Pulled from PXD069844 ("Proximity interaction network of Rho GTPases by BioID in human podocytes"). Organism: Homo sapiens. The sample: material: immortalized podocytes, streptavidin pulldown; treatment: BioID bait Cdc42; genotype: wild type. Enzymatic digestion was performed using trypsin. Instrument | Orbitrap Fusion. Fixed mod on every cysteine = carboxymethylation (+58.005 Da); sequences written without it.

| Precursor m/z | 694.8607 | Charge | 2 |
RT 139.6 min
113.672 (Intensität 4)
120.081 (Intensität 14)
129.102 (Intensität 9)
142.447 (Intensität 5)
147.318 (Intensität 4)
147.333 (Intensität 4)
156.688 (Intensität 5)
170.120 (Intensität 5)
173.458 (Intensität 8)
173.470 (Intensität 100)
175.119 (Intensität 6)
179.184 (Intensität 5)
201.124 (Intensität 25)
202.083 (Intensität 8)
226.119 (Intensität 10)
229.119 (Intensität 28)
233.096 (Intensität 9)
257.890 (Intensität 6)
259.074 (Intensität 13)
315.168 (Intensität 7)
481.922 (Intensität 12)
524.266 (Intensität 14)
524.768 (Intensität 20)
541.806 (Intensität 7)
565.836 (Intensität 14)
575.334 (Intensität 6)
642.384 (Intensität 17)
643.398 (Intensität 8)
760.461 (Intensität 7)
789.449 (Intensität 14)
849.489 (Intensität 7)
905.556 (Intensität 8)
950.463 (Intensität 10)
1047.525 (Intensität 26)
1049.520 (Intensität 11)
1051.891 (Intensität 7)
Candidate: DLLPCFPEGLVK
Reliability: 90%
PTMs: only the fixed ones; Theoretical neutral mass: 1387.7057 Da; Precursor error: +0.8 ppm; Intensity explained: 34%; Source protein: RRP12-like protein (RRP12, Q5JTH9); Protein's organism: Homo sapiens; Precursor neutral mass: 1387.707 Da; Residues whose order the peaks leave open: D1-L2, P7-K12
Peak labels:
642.384: y6
789.449: y7
950.463: y8
1047.525: y9
524.266: y9 2+
229.119: b2
129.102: y1-H2O
201.124: a2
120.081: Imm-F